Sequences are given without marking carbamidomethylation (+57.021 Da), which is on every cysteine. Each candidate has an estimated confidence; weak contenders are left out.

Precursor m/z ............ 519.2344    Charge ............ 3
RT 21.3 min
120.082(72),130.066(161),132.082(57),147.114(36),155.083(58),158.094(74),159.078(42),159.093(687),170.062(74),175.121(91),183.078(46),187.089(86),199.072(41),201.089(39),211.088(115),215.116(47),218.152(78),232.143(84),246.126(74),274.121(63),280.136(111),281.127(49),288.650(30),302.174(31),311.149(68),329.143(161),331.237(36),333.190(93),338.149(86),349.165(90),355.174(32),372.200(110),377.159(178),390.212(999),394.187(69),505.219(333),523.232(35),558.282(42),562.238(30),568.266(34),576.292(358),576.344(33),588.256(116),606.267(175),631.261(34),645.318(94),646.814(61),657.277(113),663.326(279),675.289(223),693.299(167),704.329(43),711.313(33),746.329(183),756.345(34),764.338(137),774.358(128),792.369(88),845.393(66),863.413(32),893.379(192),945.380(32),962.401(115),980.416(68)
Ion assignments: -
Possible sequences: not identified
Measured neutral mass: 1554.681 Da

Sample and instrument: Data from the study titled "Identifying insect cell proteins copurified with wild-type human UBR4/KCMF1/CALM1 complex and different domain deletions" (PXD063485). Source species: Trichoplusia ni. Conditions of this sample: strain: High Five cells; material: purified recombinant human UBR4/KCMF1/CALM1 complex with copurified insect proteins; extract: HisTrap affinity and size-exclusion purification. The sample was digested using trypsin. Instrument: Orbitrap Exploris 480 (fragmentation by HCD).